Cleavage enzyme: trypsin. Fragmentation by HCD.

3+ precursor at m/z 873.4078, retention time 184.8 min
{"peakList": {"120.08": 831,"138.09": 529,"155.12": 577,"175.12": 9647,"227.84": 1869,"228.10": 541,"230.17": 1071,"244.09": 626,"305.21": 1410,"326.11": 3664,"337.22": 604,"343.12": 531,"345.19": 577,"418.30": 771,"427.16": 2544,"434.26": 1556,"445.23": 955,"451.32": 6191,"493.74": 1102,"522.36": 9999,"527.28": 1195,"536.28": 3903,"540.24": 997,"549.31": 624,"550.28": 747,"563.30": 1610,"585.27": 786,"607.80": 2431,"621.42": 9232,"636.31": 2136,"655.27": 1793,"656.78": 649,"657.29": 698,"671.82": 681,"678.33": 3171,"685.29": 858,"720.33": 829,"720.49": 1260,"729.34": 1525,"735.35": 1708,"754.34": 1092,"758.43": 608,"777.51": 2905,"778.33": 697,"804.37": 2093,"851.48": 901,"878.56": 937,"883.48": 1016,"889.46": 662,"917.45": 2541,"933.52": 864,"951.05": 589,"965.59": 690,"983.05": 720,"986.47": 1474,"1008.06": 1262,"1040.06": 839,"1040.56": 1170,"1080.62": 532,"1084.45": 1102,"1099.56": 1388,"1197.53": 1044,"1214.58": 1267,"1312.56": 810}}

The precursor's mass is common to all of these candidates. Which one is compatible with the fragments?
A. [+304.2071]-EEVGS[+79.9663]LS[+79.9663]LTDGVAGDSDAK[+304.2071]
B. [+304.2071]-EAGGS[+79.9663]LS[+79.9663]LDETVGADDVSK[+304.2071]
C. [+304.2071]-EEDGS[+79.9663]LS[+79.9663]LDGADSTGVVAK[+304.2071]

C, i.e. [+304.2071]-EEDGS[+79.9663]LS[+79.9663]LDGADSTGVVAK[+304.2071]. Matched b and y ions by option: 4 for A, 2 for B and 12 for C.

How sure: confident
Annotated peaks:
451.32 → y1
522.36 → y2
621.42 → y3
720.49 → y4
777.51 → y5
878.56 → y6
965.59 → y7
1080.62 → y8
434.26 → b1
563.30 → b2
678.33 → b3
735.35 → b4
804.37 → b5-H3PO4
917.45 → b6-H3PO4
1084.45 → b7-H3PO4
1197.53 → b8-H3PO4
1312.56 → b9-H3PO4
244.09 → DGA internal
305.21 → whole tag